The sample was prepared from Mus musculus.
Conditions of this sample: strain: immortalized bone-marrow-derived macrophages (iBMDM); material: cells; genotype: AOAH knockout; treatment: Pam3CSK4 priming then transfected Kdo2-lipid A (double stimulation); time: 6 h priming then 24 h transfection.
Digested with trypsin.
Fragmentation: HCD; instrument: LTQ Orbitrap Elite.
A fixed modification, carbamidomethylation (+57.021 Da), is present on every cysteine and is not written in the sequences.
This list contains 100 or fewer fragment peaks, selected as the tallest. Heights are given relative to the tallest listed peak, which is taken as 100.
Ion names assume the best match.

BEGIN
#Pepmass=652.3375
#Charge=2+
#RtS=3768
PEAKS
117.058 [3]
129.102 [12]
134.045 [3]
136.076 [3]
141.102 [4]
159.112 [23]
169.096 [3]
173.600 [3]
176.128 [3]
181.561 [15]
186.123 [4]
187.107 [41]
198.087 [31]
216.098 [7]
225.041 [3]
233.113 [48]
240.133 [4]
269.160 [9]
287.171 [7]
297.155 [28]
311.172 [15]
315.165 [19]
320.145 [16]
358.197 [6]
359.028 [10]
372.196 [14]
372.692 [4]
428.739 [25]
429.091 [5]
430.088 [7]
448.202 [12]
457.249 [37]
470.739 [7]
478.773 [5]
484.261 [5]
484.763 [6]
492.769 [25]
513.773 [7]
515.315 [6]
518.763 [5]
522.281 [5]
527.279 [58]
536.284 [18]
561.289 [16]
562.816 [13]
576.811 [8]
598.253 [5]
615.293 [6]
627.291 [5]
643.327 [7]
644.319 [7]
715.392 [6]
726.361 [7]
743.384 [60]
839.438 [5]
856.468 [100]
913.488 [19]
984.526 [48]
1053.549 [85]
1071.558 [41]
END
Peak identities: y1 134.045; y2 233.113; y3 320.145; y5 448.202; y6 561.289; b5 644.319; b6 743.384; b6^2 372.196; b7 856.468; b7^2 428.739; b8 913.488; b8^2 457.249; b9 984.526; b9^2 492.769; b10 1071.558; b10^2 536.284; b5-NH3 627.291; b6-NH3 726.361; b7-NH3 839.438; b10-H2O 1053.549; b10-H2O^2 527.279; b11-H2O^2 576.811; a6 715.392; prec-H2O^2 643.327; internal SV-CO 159.112; internal SV-H2O 169.096; internal SV 187.107; internal GAS-H2O 198.087; internal GAS 216.098; internal GASV 315.165
Proposed sequence: KLNCQVIGASVD
Assignment confidence: very strong, 99%
Formula: C54H94N16O19S; Calculated mass: 1302.6602 Da; Precursor mass error: +0.2 ppm; Share of listed intensity explained: 79%; Backbone bonds with an ion: 7 of 11; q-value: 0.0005; Source protein: Peroxiredoxin-1 (Prdx1, P35700); Observed mass: 1302.660 Da; Specificity: one end was not made by the enzyme